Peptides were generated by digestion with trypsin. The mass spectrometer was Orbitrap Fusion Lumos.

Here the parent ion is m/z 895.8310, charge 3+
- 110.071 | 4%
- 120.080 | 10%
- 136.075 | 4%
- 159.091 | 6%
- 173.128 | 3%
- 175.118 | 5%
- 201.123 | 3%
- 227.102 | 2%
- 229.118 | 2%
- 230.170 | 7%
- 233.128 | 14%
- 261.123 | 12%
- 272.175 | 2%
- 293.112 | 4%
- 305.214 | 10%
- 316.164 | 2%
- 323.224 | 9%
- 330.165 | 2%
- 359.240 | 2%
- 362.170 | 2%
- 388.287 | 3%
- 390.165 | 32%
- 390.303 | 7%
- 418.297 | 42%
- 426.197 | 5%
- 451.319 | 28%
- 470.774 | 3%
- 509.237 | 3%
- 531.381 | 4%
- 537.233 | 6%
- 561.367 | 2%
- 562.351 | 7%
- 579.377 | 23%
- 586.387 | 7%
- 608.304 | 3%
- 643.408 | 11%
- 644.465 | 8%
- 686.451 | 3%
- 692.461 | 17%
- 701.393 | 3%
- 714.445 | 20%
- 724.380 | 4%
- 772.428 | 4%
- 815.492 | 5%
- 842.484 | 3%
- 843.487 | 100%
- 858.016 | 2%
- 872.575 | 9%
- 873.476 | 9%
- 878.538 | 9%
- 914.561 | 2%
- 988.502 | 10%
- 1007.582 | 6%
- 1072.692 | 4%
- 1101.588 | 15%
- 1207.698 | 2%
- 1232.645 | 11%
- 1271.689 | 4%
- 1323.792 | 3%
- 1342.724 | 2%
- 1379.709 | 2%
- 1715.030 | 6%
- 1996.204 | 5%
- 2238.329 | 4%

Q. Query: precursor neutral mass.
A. Multiplying (m/z − 1.00728) by 3 gives a neutral mass of 2684.471 Da.

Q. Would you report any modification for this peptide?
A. Yes. To report: a TMTpro tag on the N-terminus and a TMTpro tag on K18.

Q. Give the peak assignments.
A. 451.32 y1; 579.38 y2; 692.46 y3; 878.54 y4; 1007.58 y5; 1207.70 y7; 873.48 y11 2+; 724.38 y16 3+; 418.30 b1; 586.39 b3; 643.41 b4; 714.45 b5; 843.49 b6; 1232.65 b9; 1379.71 b10; 561.37 y2-H2O; 562.35 y2-NH3; 390.30 a1; 686.45 a5; 815.49 a6; 173.13 internal SL-CO; 201.12 internal SL; 227.10 internal EP; 233.13 internal PY-CO; 261.12 internal PY; 293.11 internal YE; 330.17 internal SLE; 390.17 internal EPY; 426.20 internal PAGAE; 537.23 internal PYEF; 120.08 imm(F); 136.08 imm(Y); 159.09 imm(W); 305.21 tag ion

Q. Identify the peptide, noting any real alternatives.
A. (tmtpro)-LPAGAEPYEFVSLEWLQK(tmtpro)
Confidence: high